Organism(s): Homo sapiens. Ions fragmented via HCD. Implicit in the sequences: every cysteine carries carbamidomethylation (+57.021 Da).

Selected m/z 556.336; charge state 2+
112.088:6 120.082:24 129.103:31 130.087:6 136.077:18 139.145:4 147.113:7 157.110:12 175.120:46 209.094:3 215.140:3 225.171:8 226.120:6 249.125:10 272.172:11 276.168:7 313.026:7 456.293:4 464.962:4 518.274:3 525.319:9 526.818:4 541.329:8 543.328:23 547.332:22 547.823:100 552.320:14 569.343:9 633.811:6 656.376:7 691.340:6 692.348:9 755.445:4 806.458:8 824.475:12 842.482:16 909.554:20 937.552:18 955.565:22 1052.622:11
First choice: RLSVSPPSLR
How sure: secure
Alternative assignments: nothing close
Molecular formula: C48H86N16O14; Theoretical neutral mass: 1110.6509 Da; Explained intensity: 66%; Bonds covered: 7 of 9; Protein match: E3 ubiquitin-protein ligase CBL-C (CBLC, Q9ULV8); Observed mass: 1110.657 Da
Marked peaks: R-NH3 immonium at 112.088, y1-H2O at 157.110, y1 at 175.120, y5-H2O++ at 276.168, b4 at 456.293, b5-H2O at 525.319, b5 at 543.328, precursor-H2O++ at 547.332, precursor-NH3++ at 547.823, y5-NH3 at 552.320, y5 at 569.343, y6 at 656.376, y7 at 755.445, b8-H2O at 806.458, b8 at 824.475, y8 at 842.482, a9 at 909.554, b9 at 937.552, y9 at 955.565